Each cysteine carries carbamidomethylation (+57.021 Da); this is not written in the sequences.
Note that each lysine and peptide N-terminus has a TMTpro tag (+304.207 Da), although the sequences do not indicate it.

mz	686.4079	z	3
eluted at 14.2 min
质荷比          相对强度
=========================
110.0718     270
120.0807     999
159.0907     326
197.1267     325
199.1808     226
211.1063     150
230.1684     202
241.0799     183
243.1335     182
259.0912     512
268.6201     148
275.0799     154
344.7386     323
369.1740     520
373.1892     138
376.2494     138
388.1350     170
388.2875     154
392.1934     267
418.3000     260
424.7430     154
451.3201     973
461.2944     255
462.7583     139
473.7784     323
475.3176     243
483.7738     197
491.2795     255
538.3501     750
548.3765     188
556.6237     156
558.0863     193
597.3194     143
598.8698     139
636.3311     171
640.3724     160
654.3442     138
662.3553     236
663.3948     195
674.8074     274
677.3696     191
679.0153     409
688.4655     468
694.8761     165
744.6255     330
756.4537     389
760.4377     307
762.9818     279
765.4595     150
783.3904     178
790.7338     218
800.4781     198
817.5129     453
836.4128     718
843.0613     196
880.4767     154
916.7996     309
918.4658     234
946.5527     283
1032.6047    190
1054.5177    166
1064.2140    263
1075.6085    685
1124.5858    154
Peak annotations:
451.3201  y1 +K
538.3501  y2 +S
756.4537  y4 +AF
688.4655  b3 +R[+0.9840]LL
344.7386  b3++
817.5129  b4 +E
946.5527  b5 +E
473.7784  b5++
1075.6085  b6 +E
760.4377  b10++
800.4781  b4-NH3
388.1350  int(EEE)
120.0807  F immonium
Peptide call: R[+0.9840]LLEEEIIAFSK
How sure: favoured, 80%
Lower-ranked matches: something unlisted (outside chance, 20%)
Measured neutral mass: 2056.202 Da

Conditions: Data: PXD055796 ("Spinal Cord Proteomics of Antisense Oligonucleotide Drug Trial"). Species: Homo sapiens. Sample details: run type: fraction series; material: spinal cord tissue; extract: high-pH reversed-phase peptide fraction; fraction: 87. Proteins were digested with trypsin. Fragment spectra were generated by HCD and measured on Orbitrap Astral.